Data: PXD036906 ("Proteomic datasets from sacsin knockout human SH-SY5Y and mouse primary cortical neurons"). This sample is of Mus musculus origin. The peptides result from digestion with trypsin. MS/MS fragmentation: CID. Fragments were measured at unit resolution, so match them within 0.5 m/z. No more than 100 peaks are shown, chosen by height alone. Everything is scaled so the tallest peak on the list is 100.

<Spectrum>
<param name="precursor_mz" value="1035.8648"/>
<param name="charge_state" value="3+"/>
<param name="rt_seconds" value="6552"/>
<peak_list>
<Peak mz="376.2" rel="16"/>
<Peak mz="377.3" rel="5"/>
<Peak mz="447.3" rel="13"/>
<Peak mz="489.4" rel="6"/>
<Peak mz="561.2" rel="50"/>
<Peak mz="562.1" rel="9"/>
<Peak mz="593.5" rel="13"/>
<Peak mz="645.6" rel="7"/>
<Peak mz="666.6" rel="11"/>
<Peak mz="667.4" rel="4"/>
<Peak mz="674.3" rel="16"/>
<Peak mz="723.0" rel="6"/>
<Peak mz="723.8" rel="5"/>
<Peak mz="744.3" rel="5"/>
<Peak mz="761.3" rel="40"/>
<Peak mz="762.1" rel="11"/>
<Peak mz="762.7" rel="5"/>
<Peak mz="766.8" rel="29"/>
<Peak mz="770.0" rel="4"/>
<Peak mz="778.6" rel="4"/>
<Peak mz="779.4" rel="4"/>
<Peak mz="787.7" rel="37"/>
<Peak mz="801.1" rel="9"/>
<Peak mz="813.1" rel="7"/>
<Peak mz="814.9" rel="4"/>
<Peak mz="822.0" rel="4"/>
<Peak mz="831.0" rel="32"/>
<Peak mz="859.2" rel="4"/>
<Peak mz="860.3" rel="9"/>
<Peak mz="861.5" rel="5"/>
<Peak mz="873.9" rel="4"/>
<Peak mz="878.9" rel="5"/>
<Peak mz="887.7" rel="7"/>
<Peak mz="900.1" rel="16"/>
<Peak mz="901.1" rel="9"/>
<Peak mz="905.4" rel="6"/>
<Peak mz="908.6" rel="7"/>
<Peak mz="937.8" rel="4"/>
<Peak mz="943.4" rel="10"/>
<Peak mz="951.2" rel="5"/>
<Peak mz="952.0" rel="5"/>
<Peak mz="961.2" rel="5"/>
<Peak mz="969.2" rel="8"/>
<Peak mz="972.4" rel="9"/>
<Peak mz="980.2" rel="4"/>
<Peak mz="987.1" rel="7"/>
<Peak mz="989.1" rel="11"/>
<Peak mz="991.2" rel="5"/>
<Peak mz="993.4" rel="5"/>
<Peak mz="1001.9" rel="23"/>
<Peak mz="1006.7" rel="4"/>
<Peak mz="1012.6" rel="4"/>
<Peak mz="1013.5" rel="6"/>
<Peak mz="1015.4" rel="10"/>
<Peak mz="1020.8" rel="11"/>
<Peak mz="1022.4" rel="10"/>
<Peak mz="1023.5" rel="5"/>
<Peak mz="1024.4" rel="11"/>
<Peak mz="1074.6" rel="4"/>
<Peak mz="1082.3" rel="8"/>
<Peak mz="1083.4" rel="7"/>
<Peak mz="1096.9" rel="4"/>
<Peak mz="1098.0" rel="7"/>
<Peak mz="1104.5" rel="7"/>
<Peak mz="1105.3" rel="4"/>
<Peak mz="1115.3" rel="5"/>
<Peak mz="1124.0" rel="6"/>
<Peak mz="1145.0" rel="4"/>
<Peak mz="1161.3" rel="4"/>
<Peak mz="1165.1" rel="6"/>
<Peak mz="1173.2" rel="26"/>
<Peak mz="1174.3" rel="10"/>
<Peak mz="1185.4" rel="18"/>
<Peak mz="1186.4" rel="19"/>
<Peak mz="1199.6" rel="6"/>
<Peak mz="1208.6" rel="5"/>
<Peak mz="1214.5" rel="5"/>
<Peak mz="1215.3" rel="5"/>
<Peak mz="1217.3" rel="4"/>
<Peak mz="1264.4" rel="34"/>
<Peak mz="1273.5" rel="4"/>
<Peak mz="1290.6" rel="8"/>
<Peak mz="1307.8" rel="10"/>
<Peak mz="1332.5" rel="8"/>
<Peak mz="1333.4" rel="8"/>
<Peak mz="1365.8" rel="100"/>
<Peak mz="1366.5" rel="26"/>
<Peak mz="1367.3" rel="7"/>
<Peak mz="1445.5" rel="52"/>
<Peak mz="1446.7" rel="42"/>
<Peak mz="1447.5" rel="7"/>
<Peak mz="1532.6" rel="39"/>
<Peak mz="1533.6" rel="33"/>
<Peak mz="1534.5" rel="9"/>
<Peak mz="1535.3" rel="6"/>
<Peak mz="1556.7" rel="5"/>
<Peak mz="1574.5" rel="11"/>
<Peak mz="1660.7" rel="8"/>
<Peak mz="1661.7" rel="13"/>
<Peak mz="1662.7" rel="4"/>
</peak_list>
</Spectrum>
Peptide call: (tmt)-ILNC(cam)EYYFISPWWDEVSLNAK(tmt) (0.99)
Modifications: a TMT 6/10/11-plex tag on the N-terminus, carbamidomethylation on C4 and a TMT 6/10/11-plex tag on K21; Theoretical neutral mass: 3104.5723 Da; Mass error: +0.1 ppm; Source protein: Calcium/calmodulin-dependent protein kinase type IV (Camk4, P08414); Protein positions: 250-270
Annotation: b20++ (1365.8), b9 (1445.5), y3 (561.2), b9 M+1 (1446.7), y5 (761.3), b10 (1532.6), y11++ (787.7), b18-H2O++ (1264.4), b10 M+1 (1533.6), y12++ (831.0), b10++ (766.8), b16++ (1173.2), b13++ (1001.9), b7 (1185.4), y1 (376.2), y4 (674.3), y2 (447.3), b8++ (666.6), b6 (1022.4), y6 (860.3), y3 M+1 (562.1), y7-NH3 (972.4), y12 (1660.7), b8 (1332.5), b8 M+1 (1333.4), y9 (1290.6), y8 (1104.5), y6 M+1 (861.5), y11-NH3 (1556.7), y1 M+1 (377.3), b6 M+1 (1023.5), y5-NH3 (744.3), b5 (859.2)